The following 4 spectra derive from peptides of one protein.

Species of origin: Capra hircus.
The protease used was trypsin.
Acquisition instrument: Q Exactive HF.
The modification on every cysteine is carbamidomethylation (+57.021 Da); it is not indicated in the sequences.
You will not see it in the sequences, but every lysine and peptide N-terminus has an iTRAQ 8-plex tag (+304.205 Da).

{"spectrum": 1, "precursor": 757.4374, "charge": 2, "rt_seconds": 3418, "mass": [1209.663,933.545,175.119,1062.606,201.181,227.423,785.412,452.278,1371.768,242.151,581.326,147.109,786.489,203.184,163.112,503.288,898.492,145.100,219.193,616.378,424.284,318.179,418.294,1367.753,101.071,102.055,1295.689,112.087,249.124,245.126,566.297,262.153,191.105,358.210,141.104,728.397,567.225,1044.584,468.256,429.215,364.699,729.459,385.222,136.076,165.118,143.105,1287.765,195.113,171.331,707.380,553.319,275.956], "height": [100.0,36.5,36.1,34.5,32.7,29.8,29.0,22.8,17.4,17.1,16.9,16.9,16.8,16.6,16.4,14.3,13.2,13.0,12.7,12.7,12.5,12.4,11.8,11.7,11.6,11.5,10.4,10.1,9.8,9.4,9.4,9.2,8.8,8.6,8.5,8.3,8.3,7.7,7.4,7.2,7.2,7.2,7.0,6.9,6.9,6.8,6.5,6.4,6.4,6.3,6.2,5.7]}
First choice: FEFGILQLSR, 99%
Ion assignments:
101.07	Q immonium
102.06	E immonium
112.09	R-NH3 immonium
175.12	y1
245.13	y2-NH3
262.15	y2
318.18	int(FGI)
358.21	y3-NH3
424.28	a1
452.28	b1
503.29	y4
553.32	a2
581.33	b2
616.38	y5
728.40	b3
729.46	y6
785.41	b4
786.49	y7
898.49	b5
933.55	y8
1044.58	y9-H2O
1062.61	y9

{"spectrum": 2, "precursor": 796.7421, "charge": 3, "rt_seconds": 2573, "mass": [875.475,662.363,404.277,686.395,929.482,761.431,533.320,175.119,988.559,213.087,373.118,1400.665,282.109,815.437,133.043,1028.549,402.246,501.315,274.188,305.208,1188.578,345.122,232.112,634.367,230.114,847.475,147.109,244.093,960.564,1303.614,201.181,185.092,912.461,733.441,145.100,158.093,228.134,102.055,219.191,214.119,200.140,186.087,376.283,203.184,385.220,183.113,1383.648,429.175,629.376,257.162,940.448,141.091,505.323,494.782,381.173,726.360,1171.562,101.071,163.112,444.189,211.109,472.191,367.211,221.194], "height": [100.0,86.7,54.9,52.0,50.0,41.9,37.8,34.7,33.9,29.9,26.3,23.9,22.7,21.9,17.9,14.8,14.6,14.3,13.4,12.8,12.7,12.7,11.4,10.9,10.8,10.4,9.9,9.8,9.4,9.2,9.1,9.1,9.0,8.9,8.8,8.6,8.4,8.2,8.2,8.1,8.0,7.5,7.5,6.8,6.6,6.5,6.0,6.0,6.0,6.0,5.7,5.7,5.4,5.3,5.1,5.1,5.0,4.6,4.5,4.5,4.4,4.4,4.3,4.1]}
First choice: VEEVNLPDCVNEGQVQVR, 99%
Ion assignments:
101.07	Q immonium
102.06	E immonium
133.04	C(cam) immonium
158.09	y1-NH3
175.12	y1
185.09	int(PD-CO)
186.09	int(GQ)
200.14	int(NL-CO)
213.09	int(PD)
214.12	int(VN)
228.13	int(NL)
244.09	int(NE)
257.16	y2-NH3
274.19	y2
373.12	int(PDC)
376.28	a1
385.22	y3-NH3
402.25	y3
404.28	b1
429.18	int(NEGQ)
501.32	y4
505.32	a2
533.32	b2
629.38	y5
634.37	a3
662.36	b3
686.40	y6
733.44	a4
761.43	b4
815.44	y7
875.48	b5
912.46	y8-NH3
929.48	y8
960.56	a6
988.56	b6
1028.55	y9
1171.56	y10-NH3
1188.58	y10
1303.61	y11
1383.65	y12-NH3
1400.67	y12

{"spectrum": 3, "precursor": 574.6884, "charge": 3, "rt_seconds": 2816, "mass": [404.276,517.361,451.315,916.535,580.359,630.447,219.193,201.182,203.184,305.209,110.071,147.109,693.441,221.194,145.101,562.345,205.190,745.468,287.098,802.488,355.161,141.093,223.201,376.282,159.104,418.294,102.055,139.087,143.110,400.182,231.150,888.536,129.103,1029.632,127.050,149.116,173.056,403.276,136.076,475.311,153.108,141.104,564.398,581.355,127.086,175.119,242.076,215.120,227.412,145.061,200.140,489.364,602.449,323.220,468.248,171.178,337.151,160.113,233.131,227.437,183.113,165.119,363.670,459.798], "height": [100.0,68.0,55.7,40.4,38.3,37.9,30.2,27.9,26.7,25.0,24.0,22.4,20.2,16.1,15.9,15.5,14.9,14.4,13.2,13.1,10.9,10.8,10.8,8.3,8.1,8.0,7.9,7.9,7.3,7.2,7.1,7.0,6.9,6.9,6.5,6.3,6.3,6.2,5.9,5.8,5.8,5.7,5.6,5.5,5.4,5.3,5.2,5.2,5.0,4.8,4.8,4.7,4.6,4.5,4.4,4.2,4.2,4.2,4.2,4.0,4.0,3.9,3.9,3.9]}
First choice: VILDGNILEK, 99%
Ion assignments:
102.06	E immonium
145.06	int(DG-CO)
173.06	int(DG)
287.10	int(DGN)
305.21	tag ion
376.28	a1
400.18	int(LDGN)
404.28	b1
451.32	y1
489.36	a2
517.36	b2
562.35	y2-H2O
580.36	y2
602.45	a3
630.45	b3
693.44	y3
745.47	b4
802.49	b5
888.54	a6
916.54	b6
1029.63	b7

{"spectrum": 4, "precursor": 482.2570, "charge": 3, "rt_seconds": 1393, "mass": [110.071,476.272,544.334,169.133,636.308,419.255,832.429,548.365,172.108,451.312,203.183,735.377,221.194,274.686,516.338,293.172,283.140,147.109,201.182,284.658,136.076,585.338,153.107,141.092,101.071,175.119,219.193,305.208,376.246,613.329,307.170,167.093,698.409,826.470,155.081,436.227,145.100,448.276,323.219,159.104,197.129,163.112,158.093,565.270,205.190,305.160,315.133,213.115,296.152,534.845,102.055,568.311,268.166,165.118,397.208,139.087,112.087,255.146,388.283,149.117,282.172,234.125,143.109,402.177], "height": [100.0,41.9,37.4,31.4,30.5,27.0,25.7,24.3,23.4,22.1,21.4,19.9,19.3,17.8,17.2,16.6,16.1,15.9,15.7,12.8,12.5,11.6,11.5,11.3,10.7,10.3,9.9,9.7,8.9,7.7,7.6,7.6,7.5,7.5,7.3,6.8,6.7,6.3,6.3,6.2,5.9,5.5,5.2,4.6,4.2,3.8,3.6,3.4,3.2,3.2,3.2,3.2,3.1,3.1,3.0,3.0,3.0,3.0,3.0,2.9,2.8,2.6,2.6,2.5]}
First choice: NGHPVAENFR, 99%
Ion assignments:
102.06	E immonium
110.07	H immonium
112.09	R-NH3 immonium
158.09	y1-NH3
169.13	int(PV-CO)
175.12	y1
197.13	int(PV)
268.17	int(PVA)
283.14	y4++
305.16	y2-NH3
307.17	b3++
397.21	int(PVAE)
419.26	b1
436.23	y3
448.28	a2
476.27	b2
565.27	y4
585.34	a3
613.33	b3
636.31	y5
735.38	y6
832.43	y7

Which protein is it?
Prostaglandin reductase 2 (PTGR2, A0A452F659).

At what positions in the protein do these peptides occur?
NGHPVAENFR (15-24), VEEVNLPDCVNEGQVQVR (25-42), VILDGNILEK (107-116), FEFGILQLSR (296-305).

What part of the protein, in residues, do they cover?
They cover 48 of 351 residues (14%).